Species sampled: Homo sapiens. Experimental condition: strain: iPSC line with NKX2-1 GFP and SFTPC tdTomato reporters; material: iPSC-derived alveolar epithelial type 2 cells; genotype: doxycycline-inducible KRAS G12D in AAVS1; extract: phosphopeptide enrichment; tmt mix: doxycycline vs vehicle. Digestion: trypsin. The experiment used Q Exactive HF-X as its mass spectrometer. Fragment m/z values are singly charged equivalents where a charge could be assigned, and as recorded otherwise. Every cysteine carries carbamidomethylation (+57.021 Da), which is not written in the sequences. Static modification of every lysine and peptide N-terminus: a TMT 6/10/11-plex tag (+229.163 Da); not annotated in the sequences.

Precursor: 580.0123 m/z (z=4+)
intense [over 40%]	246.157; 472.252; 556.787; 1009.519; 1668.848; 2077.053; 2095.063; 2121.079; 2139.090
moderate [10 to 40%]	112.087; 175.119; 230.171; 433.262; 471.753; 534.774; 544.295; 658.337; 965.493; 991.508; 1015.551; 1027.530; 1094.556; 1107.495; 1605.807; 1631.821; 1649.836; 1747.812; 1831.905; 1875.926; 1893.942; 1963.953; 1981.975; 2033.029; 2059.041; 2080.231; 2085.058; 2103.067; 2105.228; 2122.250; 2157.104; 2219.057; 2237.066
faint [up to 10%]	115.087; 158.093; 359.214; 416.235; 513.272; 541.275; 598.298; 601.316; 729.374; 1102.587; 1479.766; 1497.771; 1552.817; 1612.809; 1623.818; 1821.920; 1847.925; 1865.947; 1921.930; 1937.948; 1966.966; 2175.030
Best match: EGQGGAGRTS[+79.9663]PGGRTS[+79.9663]PEAR - about even; else EGQGGAGRT[+79.9663]SPGGRTS[+79.9663]PEAR - less likely
The doubt is over which residue is modified.
Protein's organism: Homo sapiens
Peaks accounted for (top candidate):
246.157: y2
556.787: b10-98(2+)
472.252: y4
1009.519: y10-98
175.119: y1
658.337: b5
471.753: b8(2+)
544.295: b3
112.087: Imm-R-17
1747.812: b16-98
1107.495: y10
230.171: whole tag
601.316: b4
1479.766: b14-98
359.214: b1
158.093: y1-17
513.272: b9-18(2+)
416.235: b2
541.275: y5-98
729.374: b6